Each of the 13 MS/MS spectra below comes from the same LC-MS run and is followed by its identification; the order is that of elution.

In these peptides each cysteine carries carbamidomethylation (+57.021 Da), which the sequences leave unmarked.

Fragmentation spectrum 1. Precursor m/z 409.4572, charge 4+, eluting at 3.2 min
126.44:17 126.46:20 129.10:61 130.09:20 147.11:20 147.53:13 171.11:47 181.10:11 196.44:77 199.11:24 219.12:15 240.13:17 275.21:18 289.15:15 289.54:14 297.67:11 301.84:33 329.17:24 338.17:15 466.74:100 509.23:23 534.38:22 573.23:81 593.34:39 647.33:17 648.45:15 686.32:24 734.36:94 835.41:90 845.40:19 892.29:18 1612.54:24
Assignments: {"129.10": "y1-H2O", "130.09": "y1-NH3", "147.11": "y1", "171.11": "int(GL)", "181.10": "int(PT-H2O)", "199.11": "int(PT)", "240.13": "b2-NH3", "275.21": "y2", "466.74": "y8²⁺", "573.23": "b5-NH3", "647.33": "y5", "686.32": "b6-NH3", "734.36": "y6", "835.41": "y7"}
What it could be: {"QKEM[+15.9949]GLPTSDEQKK": "90%"}

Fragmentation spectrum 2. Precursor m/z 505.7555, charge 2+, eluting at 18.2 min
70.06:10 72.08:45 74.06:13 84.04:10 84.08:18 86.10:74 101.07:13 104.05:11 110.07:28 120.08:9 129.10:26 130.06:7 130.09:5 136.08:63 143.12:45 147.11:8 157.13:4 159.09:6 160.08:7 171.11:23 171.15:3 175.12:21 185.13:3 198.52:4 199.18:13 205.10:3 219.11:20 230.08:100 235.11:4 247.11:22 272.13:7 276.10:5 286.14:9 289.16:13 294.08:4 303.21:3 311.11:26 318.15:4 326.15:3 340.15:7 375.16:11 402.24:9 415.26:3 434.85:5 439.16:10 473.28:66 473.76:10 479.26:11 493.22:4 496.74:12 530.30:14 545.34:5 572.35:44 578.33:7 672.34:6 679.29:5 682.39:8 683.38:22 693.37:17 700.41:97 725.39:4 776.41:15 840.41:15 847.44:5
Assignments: {"72.08": "Imm-V", "84.04": "Imm-Q-NH3", "86.10": "Imm-L/I", "101.07": "Imm-Q", "104.05": "Imm-M", "136.08": "Imm-Y", "143.12": "int(VA-CO)", "157.13": "int(AI-CO)", "171.11": "int(VA)", "175.12": "y1", "185.13": "int(AI)", "247.11": "b2-CH4SO", "272.13": "y2-NH3", "276.10": "int(M[+15.9949]Q)", "289.16": "y2", "311.11": "b2", "375.16": "b3-CH4SO", "402.24": "y3", "439.16": "b3", "473.28": "y4", "473.76": "parent-CH4SO²⁺", "496.74": "parent-H2O²⁺", "572.35": "y5", "683.38": "y6-NH3", "700.41": "y6", "847.44": "y7"}
What it could be: {"YM[+15.9949]QVAINR": "90%"}

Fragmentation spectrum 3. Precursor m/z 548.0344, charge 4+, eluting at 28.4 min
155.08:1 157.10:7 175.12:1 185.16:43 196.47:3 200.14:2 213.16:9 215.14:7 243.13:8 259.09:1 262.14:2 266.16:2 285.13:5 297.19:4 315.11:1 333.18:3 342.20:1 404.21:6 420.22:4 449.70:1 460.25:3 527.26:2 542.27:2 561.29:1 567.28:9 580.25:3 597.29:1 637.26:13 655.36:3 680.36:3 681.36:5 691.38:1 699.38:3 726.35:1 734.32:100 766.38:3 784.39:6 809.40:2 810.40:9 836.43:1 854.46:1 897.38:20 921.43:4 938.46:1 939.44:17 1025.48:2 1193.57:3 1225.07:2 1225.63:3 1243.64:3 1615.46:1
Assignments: {"155.08": "int(PG)", "175.12": "y1", "185.16": "a2", "200.14": "int(AK)", "213.16": "b2", "215.14": "int(IE-CO)", "243.13": "int(IE)", "266.16": "int(HK)", "285.13": "int(FH)", "297.19": "int(PAK)", "342.20": "b3", "420.22": "y4", "460.25": "int(PAKY)", "527.26": "int(ELFH)", "542.27": "int(FHKE)", "580.25": "y5", "597.29": "y11²⁺", "734.32": "y7", "897.38": "y8", "1025.48": "y9", "1193.57": "y11"}
What it could be: {"VIELFHKEPAKYPGCSGTR": "99%"}

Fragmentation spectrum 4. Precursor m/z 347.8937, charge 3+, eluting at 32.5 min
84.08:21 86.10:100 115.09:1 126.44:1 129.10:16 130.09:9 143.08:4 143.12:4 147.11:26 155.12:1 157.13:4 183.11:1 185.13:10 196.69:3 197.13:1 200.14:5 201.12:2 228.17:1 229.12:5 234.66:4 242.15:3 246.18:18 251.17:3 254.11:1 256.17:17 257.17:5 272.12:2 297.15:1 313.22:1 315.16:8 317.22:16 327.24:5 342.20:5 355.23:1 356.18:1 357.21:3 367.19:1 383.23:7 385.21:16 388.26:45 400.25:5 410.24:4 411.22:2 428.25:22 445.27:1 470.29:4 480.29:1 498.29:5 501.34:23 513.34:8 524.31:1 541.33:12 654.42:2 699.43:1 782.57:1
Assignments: {"84.08": "Imm-K-NH3", "86.10": "Imm-L/I", "115.09": "int(AA-CO)", "129.10": "y1-H2O", "130.09": "y1-NH3", "143.08": "int(AA)", "147.11": "y1", "157.13": "int(LA-CO)", "183.11": "b2-NH3", "185.13": "int(LA)", "200.14": "b2", "201.12": "int(DL-CO)", "228.17": "y2-H2O", "229.12": "int(DL)", "242.15": "int(AAV)", "246.18": "y2", "251.17": "y5²⁺", "256.17": "int(LAA)", "297.15": "b3-H2O", "315.16": "b3", "317.22": "y3", "342.20": "int(DLI)", "355.23": "int(LAAV)", "357.21": "int(KDL)", "388.26": "y4", "400.25": "a4", "410.24": "b4-H2O", "411.22": "b4-NH3", "428.25": "b4", "470.29": "int(KDLI)", "501.34": "y5", "513.34": "a5", "541.33": "b5", "654.42": "b6"}
What it could be: {"AKDLILAAVK": "99%"}

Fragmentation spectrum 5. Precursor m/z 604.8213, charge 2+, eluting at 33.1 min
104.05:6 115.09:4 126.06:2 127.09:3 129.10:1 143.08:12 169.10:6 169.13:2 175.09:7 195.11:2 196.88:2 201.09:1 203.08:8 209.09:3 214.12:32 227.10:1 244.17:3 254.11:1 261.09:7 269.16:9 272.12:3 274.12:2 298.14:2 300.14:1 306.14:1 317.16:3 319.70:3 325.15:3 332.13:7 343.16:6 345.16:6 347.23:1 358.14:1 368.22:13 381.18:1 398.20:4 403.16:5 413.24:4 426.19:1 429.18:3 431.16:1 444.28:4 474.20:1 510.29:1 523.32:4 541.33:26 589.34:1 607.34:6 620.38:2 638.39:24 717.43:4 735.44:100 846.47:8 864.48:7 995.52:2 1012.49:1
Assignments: {"104.05": "Imm-M", "115.09": "a2", "129.10": "y1-H2O", "143.08": "b2", "175.09": "int(AM-CO)", "195.11": "int(PP)", "203.08": "int(AM)", "209.09": "int(EP-H2O)", "214.12": "b3", "227.10": "int(EP)", "261.09": "int(ME)", "274.12": "int(AAM)", "317.16": "a4", "319.70": "y6²⁺", "332.13": "int(AME)", "345.16": "b4", "347.23": "y3", "358.14": "int(MEP)", "368.22": "y7²⁺", "403.16": "int(AAME)", "429.18": "int(AMEP)", "444.28": "y4", "474.20": "b5", "523.32": "y5-H2O", "541.33": "y5", "589.34": "int(PPPPSL)", "620.38": "y6-H2O", "638.39": "y6", "717.43": "y7-H2O", "735.44": "y7", "846.47": "y8-H2O", "864.48": "y8", "995.52": "y9"}
What it could be: {"AAAMEPPPPSLK": "99%"}

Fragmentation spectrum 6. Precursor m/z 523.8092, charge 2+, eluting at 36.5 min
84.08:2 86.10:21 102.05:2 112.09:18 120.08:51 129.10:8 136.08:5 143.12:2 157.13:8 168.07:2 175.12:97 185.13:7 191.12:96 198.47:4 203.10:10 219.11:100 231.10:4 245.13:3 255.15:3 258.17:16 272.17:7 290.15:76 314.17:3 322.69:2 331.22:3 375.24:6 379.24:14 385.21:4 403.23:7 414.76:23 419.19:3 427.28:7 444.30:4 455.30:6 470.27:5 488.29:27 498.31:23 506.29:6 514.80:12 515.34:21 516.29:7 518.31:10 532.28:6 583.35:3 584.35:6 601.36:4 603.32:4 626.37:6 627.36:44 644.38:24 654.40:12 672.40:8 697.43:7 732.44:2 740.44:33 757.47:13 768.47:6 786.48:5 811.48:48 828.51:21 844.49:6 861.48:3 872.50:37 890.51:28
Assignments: {"86.10": "Imm-L/I", "102.05": "Imm-E", "112.09": "Imm-R-NH3", "120.08": "Imm-F", "157.13": "int(AL-CO)", "175.12": "y1", "185.13": "int(AL)", "191.12": "a2", "219.11": "b2", "258.17": "y4²⁺", "290.15": "b3", "314.17": "int(ALE)", "322.69": "y5²⁺", "331.22": "y2", "375.24": "a4", "379.24": "y6²⁺", "385.21": "int(ALEA)", "403.23": "b4", "414.76": "y7²⁺", "427.28": "y3-NH3", "444.30": "y3", "470.27": "int(EALR)", "488.29": "y8²⁺", "498.31": "y4-NH3", "514.80": "parent-H2O²⁺", "515.34": "y4", "532.28": "b5", "603.32": "b6", "626.37": "y5-H2O", "627.36": "y5-NH3", "644.38": "y5", "740.44": "y6-NH3", "757.47": "y6", "811.48": "y7-NH3", "828.51": "y7", "872.50": "b8"}
What it could be: {"AFALEALRR": "99%"}

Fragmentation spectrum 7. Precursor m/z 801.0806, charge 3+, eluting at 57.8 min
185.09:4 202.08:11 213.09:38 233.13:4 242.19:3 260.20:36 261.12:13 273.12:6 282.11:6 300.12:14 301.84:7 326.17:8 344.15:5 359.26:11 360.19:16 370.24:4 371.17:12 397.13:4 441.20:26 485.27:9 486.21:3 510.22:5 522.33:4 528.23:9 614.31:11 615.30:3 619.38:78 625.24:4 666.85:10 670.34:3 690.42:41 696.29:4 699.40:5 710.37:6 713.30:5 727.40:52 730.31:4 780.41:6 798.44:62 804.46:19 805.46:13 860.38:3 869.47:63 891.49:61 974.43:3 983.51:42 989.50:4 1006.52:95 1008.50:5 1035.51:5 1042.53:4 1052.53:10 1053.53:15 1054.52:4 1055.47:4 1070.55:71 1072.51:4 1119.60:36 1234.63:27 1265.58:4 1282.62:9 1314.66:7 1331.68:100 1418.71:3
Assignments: {"185.09": "int(SP)", "202.08": "int(NS)", "213.09": "int(PD)", "233.13": "int(PY-CO)", "242.19": "b2", "260.20": "y2", "261.12": "int(PY)", "273.12": "int(ANS)", "282.11": "int(SPD-H2O)", "300.12": "int(SPD)", "326.17": "int(PDL)", "344.15": "int(AANS)", "359.26": "y3", "360.19": "int(PYV)", "370.24": "b3", "441.20": "int(PDLD)", "485.27": "b4", "522.33": "y4", "528.23": "int(PDLDS)", "614.31": "b5", "619.38": "y5", "690.42": "y6", "710.37": "b6-NH3", "727.40": "b6", "798.44": "b7", "804.46": "y7", "869.47": "b8", "891.49": "y8", "983.51": "b9", "989.50": "y9-NH3", "1006.52": "y9", "1052.53": "b10-H2O", "1053.53": "b10-NH3", "1070.55": "b10", "1119.60": "y10", "1234.63": "y11", "1282.62": "b12", "1314.66": "y12-NH3", "1331.68": "y12", "1418.71": "y13"}
What it could be: {"KLQDEIAANSPDLDSNAPYVLK": "99%"}

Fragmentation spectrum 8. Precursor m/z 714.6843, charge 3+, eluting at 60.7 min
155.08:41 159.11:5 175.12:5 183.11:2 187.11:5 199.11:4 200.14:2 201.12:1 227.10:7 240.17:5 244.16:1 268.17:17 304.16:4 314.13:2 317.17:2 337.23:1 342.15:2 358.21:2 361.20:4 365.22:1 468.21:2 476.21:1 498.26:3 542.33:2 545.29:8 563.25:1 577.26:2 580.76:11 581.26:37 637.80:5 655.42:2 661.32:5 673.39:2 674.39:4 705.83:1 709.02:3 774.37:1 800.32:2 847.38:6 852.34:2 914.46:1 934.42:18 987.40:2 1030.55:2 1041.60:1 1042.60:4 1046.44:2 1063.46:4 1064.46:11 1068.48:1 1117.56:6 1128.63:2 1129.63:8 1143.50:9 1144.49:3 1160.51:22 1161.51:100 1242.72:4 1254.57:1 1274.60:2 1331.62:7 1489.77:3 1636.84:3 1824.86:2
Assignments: {"175.12": "y1", "200.14": "a2", "342.15": "b3-NH3", "545.29": "y4", "673.39": "y5", "709.02": "parent-NH3³⁺", "1030.55": "y8", "1117.56": "y9", "1489.77": "y13", "1636.84": "y14"}
What it could be: {"QVMM[+15.9949]FSATLSDEIKPICR": "85%", "QVM[+15.9949]MFSATLSDEIKPICR": "5%"}
The fragments leave the site open.

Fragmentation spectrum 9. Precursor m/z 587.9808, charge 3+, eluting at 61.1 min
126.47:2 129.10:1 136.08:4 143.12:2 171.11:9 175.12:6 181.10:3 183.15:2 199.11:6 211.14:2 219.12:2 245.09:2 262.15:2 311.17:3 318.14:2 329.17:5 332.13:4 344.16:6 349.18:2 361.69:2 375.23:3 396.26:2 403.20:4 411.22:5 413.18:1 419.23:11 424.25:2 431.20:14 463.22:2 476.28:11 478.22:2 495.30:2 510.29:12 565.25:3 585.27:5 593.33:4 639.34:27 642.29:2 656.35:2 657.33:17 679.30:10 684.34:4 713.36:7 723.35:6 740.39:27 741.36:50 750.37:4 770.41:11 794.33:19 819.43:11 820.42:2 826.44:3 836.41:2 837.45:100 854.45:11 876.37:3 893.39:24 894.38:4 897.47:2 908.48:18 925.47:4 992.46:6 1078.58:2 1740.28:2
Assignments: {"136.08": "Imm-Y", "143.12": "int(GI-CO)", "171.11": "int(GI)", "175.12": "y1", "181.10": "int(PT-H2O)", "199.11": "int(PT)", "245.09": "int(PM[+15.9949])", "262.15": "y2", "311.17": "y5-H2O²⁺", "332.13": "b3", "344.16": "int(PM[+15.9949]V)", "361.69": "y6-H2O²⁺", "375.23": "y3", "403.20": "a4", "413.18": "b4-H2O", "419.23": "y7²⁺", "424.25": "int(PGVGI)", "431.20": "b4", "463.22": "int(PTYT)", "476.28": "y4", "585.27": "b6", "639.34": "y5", "656.35": "a7", "684.34": "b7", "723.35": "b8-H2O", "740.39": "y6", "741.36": "b8", "819.43": "y7-H2O", "820.42": "y7-NH3", "837.45": "y7", "854.45": "b9", "908.48": "y8", "925.47": "b10", "1078.58": "y10"}
What it could be: {"SPM[+15.9949]VPGVGIAPTYTISR": "99%"}
Probable co-eluting peptide: PLEAVM[+15.9949]IVVDNSESSR [z=3] - b2 211.14, y3 349.18, b4 411.22, b5 510.29, y5 565.25, b6 657.33, y6 679.30, b7 770.41, y7 794.33, y8 893.39, y9 992.46

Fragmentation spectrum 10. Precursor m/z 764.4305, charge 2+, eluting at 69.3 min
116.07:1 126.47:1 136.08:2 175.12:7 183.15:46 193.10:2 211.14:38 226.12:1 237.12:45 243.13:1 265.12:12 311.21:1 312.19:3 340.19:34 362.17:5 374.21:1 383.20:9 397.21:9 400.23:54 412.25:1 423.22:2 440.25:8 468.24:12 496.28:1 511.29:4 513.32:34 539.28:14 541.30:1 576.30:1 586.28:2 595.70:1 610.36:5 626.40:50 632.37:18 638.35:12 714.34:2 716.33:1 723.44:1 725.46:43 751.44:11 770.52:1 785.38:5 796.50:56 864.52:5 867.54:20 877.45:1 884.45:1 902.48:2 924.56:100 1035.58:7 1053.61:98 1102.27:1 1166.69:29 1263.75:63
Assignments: {"136.08": "Imm-Y", "175.12": "y1", "183.15": "int(PL-CO)", "211.14": "int(PL)", "226.12": "int(PQ)", "237.12": "a2", "243.13": "int(LE)", "265.12": "b2", "340.19": "int(PLE)", "362.17": "b3", "374.21": "int(YPL)", "383.20": "y3-NH3", "397.21": "int(PLEG)", "400.23": "y3", "468.24": "int(PLEGA)", "513.32": "y4", "539.28": "int(PLEGAA)", "586.28": "b5-H2O", "626.40": "y5", "632.37": "y12²⁺", "714.34": "b7-H2O", "725.46": "y6", "785.38": "b8-H2O", "796.50": "y7", "867.54": "y8", "884.45": "b9-H2O", "924.56": "y9", "1053.61": "y10", "1166.69": "y11", "1263.75": "y12"}
What it could be: {"TYPLEGAAVLLPQR": "99%"}

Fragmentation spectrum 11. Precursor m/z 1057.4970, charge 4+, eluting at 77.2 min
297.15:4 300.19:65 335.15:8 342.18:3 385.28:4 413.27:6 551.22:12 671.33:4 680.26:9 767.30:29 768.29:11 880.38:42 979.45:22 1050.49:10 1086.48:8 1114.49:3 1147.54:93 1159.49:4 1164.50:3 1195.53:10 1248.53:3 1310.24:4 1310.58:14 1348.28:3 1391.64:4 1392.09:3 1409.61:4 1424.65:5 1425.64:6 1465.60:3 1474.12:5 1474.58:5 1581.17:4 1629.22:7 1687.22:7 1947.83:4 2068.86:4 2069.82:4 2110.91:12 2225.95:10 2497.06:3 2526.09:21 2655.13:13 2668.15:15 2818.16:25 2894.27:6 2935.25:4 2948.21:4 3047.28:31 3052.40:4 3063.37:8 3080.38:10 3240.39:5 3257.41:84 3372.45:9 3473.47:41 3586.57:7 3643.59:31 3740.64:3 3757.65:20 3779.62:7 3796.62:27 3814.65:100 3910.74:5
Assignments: {"300.19": "b3", "335.15": "y2", "342.18": "int(IGNG)", "385.28": "a4", "413.27": "b4", "551.22": "y4", "680.26": "y5", "767.30": "y6", "880.38": "y7", "979.45": "y8", "1050.49": "y9", "1086.48": "y28³⁺", "1147.54": "y10", "1310.58": "y11", "1409.61": "y24²⁺", "1424.65": "y13", "1629.22": "y28²⁺", "2069.82": "y19", "2225.95": "y20", "2526.09": "y22", "2655.13": "y23", "2818.16": "y24", "3047.28": "y26", "3052.40": "a28", "3063.37": "b28-NH3", "3080.38": "b28", "3240.39": "y28-NH3", "3257.41": "y28", "3372.45": "y29", "3473.47": "y30", "3586.57": "y31", "3643.59": "y32", "3740.64": "y33-NH3", "3757.65": "y33", "3796.62": "y34-H2O", "3814.65": "y34", "3910.74": "y35-NH3"}
What it could be: {"SVLIGNGLTDPLTQYEHYRPMACGEGGYPAVLSESECR": "99%"}

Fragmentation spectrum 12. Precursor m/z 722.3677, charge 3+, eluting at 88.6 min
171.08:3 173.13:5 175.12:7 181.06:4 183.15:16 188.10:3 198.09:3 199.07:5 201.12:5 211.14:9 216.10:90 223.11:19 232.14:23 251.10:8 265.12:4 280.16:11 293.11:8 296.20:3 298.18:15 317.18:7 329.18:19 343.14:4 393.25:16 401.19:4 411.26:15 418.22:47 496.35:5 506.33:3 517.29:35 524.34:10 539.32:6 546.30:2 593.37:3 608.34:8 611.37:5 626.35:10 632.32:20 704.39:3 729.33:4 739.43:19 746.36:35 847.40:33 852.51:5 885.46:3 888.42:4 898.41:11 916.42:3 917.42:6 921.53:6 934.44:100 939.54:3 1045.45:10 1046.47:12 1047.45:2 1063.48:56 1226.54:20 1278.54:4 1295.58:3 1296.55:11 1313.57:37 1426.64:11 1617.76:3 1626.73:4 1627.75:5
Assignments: {"173.13": "int(IS-CO)", "175.12": "y1", "183.15": "int(LP-CO)", "188.10": "a2", "198.09": "b2-H2O", "199.07": "b2-NH3", "201.12": "int(IS)", "211.14": "int(LP)", "216.10": "b2", "223.11": "int(SY-CO)", "232.14": "y2", "251.10": "int(SY)", "265.12": "int(YE-CO)", "280.16": "int(PIS-H2O)", "293.11": "int(YE)", "298.18": "int(PIS)", "329.18": "b3", "401.19": "y3-NH3", "411.26": "int(LPIS)", "418.22": "y3", "517.29": "y4", "524.34": "int(PISLL)", "539.32": "b5", "608.34": "b6-H2O", "626.35": "b6", "632.32": "y5", "729.33": "y6-NH3", "739.43": "b7", "746.36": "y6", "847.40": "y7", "852.51": "b8", "916.42": "y8-H2O", "917.42": "y8-NH3", "921.53": "b9-H2O", "934.44": "y8", "939.54": "b9", "1063.48": "y9", "1226.54": "y10", "1296.55": "y11-NH3", "1313.57": "y11", "1426.64": "y12"}
What it could be: {"TNLPISLLSYESTNDVWGR": "99%"}

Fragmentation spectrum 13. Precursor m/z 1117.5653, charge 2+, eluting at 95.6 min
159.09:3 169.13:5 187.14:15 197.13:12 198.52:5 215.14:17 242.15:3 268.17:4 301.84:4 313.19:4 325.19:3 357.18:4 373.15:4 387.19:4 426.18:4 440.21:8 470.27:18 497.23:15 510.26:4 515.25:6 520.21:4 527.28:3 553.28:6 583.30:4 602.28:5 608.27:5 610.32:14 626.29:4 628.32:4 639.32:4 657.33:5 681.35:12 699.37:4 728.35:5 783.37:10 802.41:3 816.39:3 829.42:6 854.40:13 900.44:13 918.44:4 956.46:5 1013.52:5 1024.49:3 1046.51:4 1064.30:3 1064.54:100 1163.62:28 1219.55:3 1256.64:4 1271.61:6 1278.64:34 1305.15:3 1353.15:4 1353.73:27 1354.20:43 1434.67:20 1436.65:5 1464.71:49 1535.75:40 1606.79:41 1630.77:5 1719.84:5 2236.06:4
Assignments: {"159.09": "Imm-W", "187.14": "a2", "197.13": "b2-H2O", "215.14": "b2", "242.15": "int(AGL)", "313.19": "int(AGLA)", "357.18": "int(LGDA)", "373.15": "int(AWD)", "387.19": "b4", "440.21": "b5-H2O", "497.23": "b6-H2O", "515.25": "b6", "553.28": "y4", "610.32": "b7-H2O", "628.32": "b7", "681.35": "b8-H2O", "699.37": "b8", "783.37": "y6", "854.40": "y7", "956.46": "b10", "1064.54": "y9", "1163.62": "y10", "1278.64": "y11", "1464.71": "y12", "1535.75": "y13", "1606.79": "y14", "1719.84": "y15"}
What it could be: {"TLGDAGLAAWDVPLATECFVK": "99%"}

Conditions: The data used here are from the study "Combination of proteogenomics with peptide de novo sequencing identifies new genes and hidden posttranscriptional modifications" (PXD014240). The sample was sourced from Sordaria macrospora. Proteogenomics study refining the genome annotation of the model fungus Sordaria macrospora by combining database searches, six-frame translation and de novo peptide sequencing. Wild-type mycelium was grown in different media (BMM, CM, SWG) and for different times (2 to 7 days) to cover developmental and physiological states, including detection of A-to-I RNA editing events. Conditions of this sample: strain: R19027 (wild type); genotype: wild type; genome: PRJNA391581; material: mycelium; time: 7 days; medium: BMM liquid medium; method: trypsin digestion, pH 8. Proteins were subjected to digestion with trypsin.